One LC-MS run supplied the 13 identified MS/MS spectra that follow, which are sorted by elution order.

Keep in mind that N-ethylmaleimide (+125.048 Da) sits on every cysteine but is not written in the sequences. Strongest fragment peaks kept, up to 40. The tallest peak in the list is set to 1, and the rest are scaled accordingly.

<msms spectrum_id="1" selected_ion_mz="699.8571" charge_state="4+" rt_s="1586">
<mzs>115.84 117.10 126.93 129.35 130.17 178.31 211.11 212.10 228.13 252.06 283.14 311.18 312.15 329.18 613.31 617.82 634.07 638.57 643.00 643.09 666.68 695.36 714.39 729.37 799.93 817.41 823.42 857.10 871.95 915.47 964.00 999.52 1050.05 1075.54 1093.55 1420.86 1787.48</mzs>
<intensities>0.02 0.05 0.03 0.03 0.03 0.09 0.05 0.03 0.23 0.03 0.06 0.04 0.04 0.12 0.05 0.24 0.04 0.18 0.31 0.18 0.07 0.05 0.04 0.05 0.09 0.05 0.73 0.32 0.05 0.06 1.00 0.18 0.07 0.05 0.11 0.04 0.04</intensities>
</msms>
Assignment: VQTPGGASTAPSGSPTHSTVNRHPISPR, probability 90%
Ion assignments:
211.11  b2-NH3
212.10  int. PGG
228.13  b2
283.14  int. PGGA
329.18  b3
617.82  y25^4
643.00  y18^3
666.68  y19^3
695.36  parent-H2O^4
729.37  y21^3
799.93  y14^2
823.42  y25^3
857.10  y26^3
871.95  y16^2
915.47  y17^2
964.00  y18^2
999.52  y19^2
1050.05  y20^2
1093.55  y21^2

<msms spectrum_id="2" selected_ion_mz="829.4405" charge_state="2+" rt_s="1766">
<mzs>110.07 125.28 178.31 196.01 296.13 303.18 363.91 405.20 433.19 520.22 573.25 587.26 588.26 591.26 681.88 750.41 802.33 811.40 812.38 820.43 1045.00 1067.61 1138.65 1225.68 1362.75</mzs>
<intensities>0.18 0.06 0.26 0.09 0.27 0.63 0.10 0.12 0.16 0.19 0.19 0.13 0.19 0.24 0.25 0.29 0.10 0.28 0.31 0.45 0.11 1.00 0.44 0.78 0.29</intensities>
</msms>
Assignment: SAHHSAPVLSPATVQR, probability 90%
Ion assignments:
110.07  Imm-H
296.13  b3
303.18  y2
405.20  a4
433.19  b4
520.22  b5
573.25  b6-H2O
591.26  b6
681.88  y13^2
750.41  y14^2
820.43  parent-H2O^2
1067.61  y10
1138.65  y11
1225.68  y12
1362.75  y13

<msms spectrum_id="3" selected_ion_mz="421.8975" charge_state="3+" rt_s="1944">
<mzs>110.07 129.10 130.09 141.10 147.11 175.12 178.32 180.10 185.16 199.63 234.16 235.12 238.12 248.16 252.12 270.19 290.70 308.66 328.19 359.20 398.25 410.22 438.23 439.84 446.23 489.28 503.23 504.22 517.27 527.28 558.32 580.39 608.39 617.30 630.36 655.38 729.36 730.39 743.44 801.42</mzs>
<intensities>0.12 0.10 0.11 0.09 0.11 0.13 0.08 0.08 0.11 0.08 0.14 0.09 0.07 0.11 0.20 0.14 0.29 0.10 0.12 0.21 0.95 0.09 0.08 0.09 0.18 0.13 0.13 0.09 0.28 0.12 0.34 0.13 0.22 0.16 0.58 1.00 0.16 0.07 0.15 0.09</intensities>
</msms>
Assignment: QSAPHLLASPSR, probability 99%
Ion assignments:
110.07  Imm-H
175.12  y1
180.10  y3^2
252.12  b5-H2O^2
308.66  b6-H2O^2
359.20  y3
446.23  y4
489.28  y9^2
503.23  b5-H2O
504.22  b5-NH3
517.27  y5
617.30  b6-NH3
630.36  y6
730.39  b7-NH3
743.44  y7
801.42  b8-NH3

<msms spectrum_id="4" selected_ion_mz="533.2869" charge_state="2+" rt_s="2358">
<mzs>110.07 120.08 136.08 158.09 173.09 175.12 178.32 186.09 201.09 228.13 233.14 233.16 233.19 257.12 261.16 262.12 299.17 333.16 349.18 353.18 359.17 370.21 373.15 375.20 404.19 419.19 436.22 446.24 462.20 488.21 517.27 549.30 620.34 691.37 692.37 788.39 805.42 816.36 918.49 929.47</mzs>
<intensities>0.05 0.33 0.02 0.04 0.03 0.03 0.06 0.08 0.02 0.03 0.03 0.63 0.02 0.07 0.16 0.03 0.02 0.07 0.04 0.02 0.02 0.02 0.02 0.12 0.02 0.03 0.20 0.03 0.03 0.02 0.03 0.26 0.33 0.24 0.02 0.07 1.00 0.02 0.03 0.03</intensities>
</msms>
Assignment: FINAAISSSR, probability 99%
Ion assignments:
120.08  Imm-F
158.09  y1-NH3
175.12  y1
186.09  int. NA
228.13  int. IN
233.16  a2
257.12  int. NAA
261.16  b2
299.17  int. INA
349.18  y3
370.21  int. INAA
375.20  b3
419.19  y4-NH3
436.22  y4
446.24  b4
517.27  b5
549.30  y5
620.34  y6
691.37  y7
788.39  y8-NH3
805.42  y8
918.49  y9

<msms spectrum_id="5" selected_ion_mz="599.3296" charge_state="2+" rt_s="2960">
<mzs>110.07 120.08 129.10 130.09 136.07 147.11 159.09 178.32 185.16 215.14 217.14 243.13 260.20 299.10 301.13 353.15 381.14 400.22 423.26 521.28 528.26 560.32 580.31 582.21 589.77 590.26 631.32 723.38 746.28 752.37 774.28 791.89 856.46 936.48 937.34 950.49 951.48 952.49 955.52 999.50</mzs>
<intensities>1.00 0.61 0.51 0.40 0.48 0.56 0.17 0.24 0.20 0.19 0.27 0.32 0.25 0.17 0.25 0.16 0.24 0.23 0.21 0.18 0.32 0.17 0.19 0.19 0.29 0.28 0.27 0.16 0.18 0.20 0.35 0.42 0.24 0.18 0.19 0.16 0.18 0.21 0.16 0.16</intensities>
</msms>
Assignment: IEVGPPM(ox)PLTK, probability 99%
Ion assignments:
129.10  y1-H2O
130.09  y1-NH3
147.11  y1
215.14  a2
243.13  b2
400.22  y7^2
856.46  y8
950.49  b9
955.52  y9

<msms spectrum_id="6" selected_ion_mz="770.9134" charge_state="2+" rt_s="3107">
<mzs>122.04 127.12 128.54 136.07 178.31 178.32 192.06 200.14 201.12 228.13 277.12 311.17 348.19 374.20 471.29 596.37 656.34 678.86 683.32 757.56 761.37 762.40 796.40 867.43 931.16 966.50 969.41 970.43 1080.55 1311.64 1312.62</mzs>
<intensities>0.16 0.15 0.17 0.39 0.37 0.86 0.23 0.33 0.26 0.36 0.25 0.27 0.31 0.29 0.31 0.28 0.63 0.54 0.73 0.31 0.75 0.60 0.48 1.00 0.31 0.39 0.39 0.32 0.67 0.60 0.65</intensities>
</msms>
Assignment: LAYLNVALHNEQR, probability 99%
Ion assignments:
136.07  Imm-Y
348.19  b3
678.86  y11^2
683.32  y5
762.40  parent-NH3^2
796.40  y6
867.43  y7
966.50  y8
1080.55  y9

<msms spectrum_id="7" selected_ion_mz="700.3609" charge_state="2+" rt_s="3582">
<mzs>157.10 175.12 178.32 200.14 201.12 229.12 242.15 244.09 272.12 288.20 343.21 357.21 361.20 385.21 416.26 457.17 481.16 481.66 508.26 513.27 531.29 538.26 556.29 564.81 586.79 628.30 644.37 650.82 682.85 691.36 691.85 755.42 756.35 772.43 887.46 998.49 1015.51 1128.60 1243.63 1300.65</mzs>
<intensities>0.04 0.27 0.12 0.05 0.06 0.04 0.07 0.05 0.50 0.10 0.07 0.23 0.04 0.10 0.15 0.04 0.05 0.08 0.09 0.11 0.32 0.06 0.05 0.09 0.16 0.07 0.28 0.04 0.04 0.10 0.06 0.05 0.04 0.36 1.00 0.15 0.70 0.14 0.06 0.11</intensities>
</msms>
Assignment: VGDLQDQLDQLR, probability 99%
Ion assignments:
157.10  b2
175.12  y1
201.12  int. DL-CO
229.12  int. DL
242.15  int. LQ
244.09  int. QD
272.12  b3
288.20  y2
357.21  a4
385.21  b4
416.26  y3
508.26  y8^2
513.27  b5
531.29  y4
556.29  y9-NH3^2
564.81  y9^2
628.30  b6
644.37  y5
691.36  parent-H2O^2
691.85  parent-NH3^2
756.35  b7
772.43  y6
887.46  y7
998.49  y8-NH3
1015.51  y8
1128.60  y9
1243.63  y10
1300.65  y11

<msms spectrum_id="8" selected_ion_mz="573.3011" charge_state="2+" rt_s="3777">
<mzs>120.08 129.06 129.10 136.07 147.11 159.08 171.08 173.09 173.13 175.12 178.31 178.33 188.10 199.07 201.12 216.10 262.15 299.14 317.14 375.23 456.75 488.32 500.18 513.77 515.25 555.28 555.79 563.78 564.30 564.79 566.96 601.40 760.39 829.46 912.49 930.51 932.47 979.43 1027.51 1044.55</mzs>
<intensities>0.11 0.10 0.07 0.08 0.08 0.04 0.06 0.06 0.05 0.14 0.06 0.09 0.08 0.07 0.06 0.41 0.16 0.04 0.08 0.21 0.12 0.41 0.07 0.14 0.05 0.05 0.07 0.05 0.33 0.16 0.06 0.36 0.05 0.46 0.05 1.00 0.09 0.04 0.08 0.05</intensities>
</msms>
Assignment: TNTCILLSR, probability 99%
Ion assignments:
173.13  int. LS-CO
175.12  y1
188.10  a2
199.07  b2-NH3
201.12  int. LS
216.10  b2
262.15  y2
299.14  b3-H2O
317.14  b3
375.23  y3
456.75  y7-H2O^2
488.32  y4
513.77  y8-H2O^2
564.30  parent-H2O^2
564.79  parent-NH3^2
601.40  y5
829.46  y6
912.49  y7-H2O
930.51  y7
1027.51  y8-NH3
1044.55  y8

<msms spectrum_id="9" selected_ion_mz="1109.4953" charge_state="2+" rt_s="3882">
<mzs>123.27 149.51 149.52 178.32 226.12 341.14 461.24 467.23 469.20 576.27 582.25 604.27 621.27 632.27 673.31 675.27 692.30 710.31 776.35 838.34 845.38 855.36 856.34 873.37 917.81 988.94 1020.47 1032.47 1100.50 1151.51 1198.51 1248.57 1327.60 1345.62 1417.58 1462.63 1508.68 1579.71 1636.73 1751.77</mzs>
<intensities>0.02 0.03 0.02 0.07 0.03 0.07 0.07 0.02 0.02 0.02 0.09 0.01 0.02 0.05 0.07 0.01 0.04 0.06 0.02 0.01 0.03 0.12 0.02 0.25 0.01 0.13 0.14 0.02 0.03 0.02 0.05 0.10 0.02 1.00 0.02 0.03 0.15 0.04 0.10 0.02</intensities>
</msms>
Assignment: GPSPQDGAYPPMPFAEDAASGR, probability 99%
Ion assignments:
226.12  int. PQ
341.14  int. PQD
461.24  y5
467.23  b5
469.20  int. PQDGA
576.27  y6
582.25  b6
632.27  int. PQDGAY
673.31  y13^2
692.30  b8-H2O
710.31  b8
776.35  y8
845.38  a9
855.36  b9-H2O
856.34  b9-NH3
873.37  b9
988.94  y19^2
1020.47  y10
1032.47  y20^2
1100.50  parent-H2O^2
1151.51  y11
1198.51  b12
1248.57  y12
1327.60  y13-H2O
1345.62  y13
1508.68  y14
1579.71  y15
1636.73  y16
1751.77  y17

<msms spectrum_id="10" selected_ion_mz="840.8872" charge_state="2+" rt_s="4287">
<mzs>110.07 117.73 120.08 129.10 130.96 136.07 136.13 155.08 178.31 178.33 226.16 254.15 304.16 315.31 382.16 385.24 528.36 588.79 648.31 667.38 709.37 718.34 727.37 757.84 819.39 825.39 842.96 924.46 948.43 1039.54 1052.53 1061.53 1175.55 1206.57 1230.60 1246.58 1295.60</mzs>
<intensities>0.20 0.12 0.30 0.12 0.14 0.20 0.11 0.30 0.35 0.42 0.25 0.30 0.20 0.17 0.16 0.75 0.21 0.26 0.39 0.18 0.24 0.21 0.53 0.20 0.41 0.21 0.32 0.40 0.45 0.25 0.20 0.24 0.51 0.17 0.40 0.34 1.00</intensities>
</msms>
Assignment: ESAFANLETAVEDER, probability 99%
Ion assignments:
120.08  Imm-F
304.16  y2
718.34  y6
819.39  y7
948.43  y8
1061.53  y9
1175.55  y10
1246.58  y11

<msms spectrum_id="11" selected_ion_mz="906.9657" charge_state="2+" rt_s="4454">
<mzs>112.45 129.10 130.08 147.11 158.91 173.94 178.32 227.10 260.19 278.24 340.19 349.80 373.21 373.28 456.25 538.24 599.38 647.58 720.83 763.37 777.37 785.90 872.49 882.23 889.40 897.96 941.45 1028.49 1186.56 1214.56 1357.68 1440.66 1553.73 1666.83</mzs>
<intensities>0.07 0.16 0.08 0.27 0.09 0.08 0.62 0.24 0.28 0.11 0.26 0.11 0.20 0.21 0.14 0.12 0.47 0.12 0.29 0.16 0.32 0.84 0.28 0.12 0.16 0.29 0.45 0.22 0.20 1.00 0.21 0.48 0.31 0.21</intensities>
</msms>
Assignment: IEGRPWSDSWPELLK, probability 99%
Ion assignments:
129.10  y1-H2O
130.08  y1-NH3
147.11  y1
227.10  int. PE
260.19  y2
340.19  int. PEL
373.28  y3
456.25  b4
599.38  y5
720.83  b12^2
777.37  b13^2
785.90  y13^2
872.49  y7
897.96  parent-H2O^2
941.45  b8
1028.49  b9
1186.56  a10
1214.56  b10
1357.68  y11
1440.66  b12
1553.73  b13
1666.83  b14

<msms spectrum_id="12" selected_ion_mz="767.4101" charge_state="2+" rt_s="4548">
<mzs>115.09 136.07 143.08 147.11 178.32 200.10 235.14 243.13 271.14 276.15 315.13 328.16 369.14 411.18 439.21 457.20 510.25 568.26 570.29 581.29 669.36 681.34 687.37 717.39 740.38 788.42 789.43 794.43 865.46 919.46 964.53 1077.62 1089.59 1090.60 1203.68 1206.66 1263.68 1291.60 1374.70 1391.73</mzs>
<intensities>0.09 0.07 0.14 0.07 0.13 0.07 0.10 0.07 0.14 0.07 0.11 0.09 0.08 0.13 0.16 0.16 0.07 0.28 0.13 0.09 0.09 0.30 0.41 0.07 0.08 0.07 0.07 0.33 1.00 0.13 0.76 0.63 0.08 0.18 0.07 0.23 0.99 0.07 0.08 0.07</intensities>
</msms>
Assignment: AAQGELVALIEYEK, probability 99%
Ion assignments:
115.09  a2
136.07  Imm-Y
143.08  b2
147.11  y1
200.10  int. AQ
243.13  int. EL
271.14  b3
276.15  y2
315.13  int. QGE
328.16  b4
439.21  y3
457.20  b5
568.26  y4
570.29  b6
669.36  b7
681.34  y5
687.37  y12-H2O^2
740.38  b8
794.43  y6
865.46  y7
964.53  y8
1077.62  y9
1206.66  y10
1263.68  y11
1374.70  y12-NH3
1391.73  y12

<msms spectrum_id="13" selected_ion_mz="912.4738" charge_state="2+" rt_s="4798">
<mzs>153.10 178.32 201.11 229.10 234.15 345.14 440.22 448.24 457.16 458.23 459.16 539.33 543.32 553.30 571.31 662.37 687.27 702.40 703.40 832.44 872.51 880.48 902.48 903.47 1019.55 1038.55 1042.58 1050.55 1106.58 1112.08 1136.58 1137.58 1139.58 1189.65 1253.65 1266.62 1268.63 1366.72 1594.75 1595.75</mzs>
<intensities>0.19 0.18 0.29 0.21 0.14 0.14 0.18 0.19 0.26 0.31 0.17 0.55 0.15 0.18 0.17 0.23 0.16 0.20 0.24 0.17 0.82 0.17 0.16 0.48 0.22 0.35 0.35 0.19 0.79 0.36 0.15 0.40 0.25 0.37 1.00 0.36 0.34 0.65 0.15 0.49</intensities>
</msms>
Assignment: LTDGALFSM(ox)PITLDVSK, probability 99%
Ion assignments:
234.15  y2
345.14  int. TDGA
440.22  b5-H2O
448.24  y4
458.23  b5
543.32  y5-H2O
553.30  b6-H2O
571.31  b6
662.37  y6
872.51  y8
880.48  parent-CH4SO^2
903.47  parent-H2O^2
1019.55  y9
1042.58  y10-CH4SO
1106.58  y10
1189.65  y11-CH4SO
1253.65  y11
1366.72  y12

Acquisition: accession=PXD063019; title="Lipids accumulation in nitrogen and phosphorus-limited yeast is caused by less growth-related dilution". Organisms in this study: Yarrowia lipolytica and Rhodotorula toruloides. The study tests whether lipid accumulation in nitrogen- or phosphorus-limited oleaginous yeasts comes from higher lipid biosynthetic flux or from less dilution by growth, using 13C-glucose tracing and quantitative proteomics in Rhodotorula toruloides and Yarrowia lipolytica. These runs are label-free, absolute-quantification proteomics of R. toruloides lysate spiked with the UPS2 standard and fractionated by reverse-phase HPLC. Experimental condition: strain: IFO0880; material: cells; method: label-free data-dependent acquisition, Orbitrap Fusion Lumos. Protease for the digest: trypsin. MS2 fragmentation method: HCD.